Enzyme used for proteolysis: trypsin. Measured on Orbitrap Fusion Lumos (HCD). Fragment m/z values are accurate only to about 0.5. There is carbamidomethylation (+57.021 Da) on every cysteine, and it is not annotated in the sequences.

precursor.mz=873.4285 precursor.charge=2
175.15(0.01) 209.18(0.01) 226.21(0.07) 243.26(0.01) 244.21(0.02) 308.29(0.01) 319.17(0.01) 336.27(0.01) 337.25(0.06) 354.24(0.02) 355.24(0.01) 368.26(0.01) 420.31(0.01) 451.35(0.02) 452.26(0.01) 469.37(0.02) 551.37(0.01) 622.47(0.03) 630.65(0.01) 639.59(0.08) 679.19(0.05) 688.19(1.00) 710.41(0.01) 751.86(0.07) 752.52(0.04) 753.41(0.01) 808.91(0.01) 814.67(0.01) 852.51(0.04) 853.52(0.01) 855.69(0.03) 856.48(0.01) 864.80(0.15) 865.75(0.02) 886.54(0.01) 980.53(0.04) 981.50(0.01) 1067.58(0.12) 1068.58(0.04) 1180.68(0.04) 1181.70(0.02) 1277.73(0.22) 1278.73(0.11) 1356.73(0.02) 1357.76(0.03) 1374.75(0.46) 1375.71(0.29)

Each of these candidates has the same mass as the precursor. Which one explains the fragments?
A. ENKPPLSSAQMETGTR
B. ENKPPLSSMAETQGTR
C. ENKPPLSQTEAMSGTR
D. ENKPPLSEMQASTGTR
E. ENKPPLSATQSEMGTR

Chosen: C (ENKPPLSQTEAMSGTR).

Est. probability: 99%
Explained peaks:
b2-H2O 226.21
b2 244.21
y4 420.31
b4-H2O 451.35
b4 469.37
y5 551.37
y6 622.47
y12^2 639.59
y13-H2O^2 679.19
y13^2 688.19
y14^2 751.86
y8 852.51
y8 iso1 853.52
precursor-H2O^2 864.80
y9 980.53
y9 iso1 981.50
y10 1067.58
y10 iso1 1068.58
y11 1180.68
y11 iso1 1181.70
y12 1277.73
y12 iso1 1278.73
y13-NH3 1357.76
y13 1374.75
y13 iso1 1375.71